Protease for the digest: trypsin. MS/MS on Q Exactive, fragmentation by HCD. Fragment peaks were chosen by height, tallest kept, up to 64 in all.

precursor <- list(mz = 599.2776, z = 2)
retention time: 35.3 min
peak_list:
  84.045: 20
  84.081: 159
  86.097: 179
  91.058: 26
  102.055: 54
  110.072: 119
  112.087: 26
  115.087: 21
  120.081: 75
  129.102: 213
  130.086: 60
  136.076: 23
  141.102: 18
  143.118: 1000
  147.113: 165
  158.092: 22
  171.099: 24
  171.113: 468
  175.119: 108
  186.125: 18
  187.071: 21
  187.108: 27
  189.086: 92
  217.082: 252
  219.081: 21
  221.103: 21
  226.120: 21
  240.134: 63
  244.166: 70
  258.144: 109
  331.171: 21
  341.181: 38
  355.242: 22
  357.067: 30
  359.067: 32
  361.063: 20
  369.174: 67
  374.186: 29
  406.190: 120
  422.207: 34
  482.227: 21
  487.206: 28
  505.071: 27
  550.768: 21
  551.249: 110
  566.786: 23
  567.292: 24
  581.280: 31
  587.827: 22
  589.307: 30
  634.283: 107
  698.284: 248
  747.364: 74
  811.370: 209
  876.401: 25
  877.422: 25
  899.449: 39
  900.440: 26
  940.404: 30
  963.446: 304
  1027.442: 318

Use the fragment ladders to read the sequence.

The neutral mass of the precursor (m/z 599.2776, 2+) is 1196.541 Da.

Series: y; read from: C-terminus; start: water plus a proton (19.018):
y1 147.113: +128.095 = K
y3 422.207: +275.094 = a mass that would fit M(+15.99) + Q
y4 551.249: +129.042 = E
y5 698.284: +147.035 = M(+15.99)
y6 811.370: +113.086 = L/I
y7 940.404: +129.034 = E
y8 1027.442: +87.038 = S
Delta (MH+ - last y): 170.11 = a mass that would fit A + V, or G + L/I

The b ladder begins at 1.007 (a proton) and is read from the N-terminus:
b2 171.113: +170.106 = a mass that would fit A + V, or G + L/I
b3 258.144: +87.031 = S

Combined: <gap 170.106>SELM[Oxidation]E<gap 275.094>K. These steps give only the mass of each gap. Leu and Ile weigh the same, so both are written L.

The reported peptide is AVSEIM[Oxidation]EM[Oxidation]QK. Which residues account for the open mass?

Gap 170.106 -> AV (170.106)
Gap 275.094 -> M[Oxidation]Q (275.094)
The whole peptide comes to 1196.542 Da, against 1196.541 measured.

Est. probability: 99%
Ion assignments:
mz,ion
147.113,y1 +K
422.207,y3 +M[Oxidation]Q
551.249,y4 +E
698.284,y5 +M[Oxidation]
811.370,y6 +I
406.190,y6++
940.404,y7 +E
1027.442,y8 +S
171.113,b2 +AV
258.144,b3 +S
129.102,y1-H2O
130.086,y1-NH3
634.283,y5-CH4SO
747.364,y6-CH4SO
374.186,y6-CH4SO++
963.446,y8-CH4SO
240.134,b3-H2O
369.174,b4-H2O
143.118,a2
187.108,internal VS
189.086,internal SE-CO
217.082,internal SE
84.045,imm E-H2O
84.081,imm K-NH3
86.097,imm L/I
102.055,imm E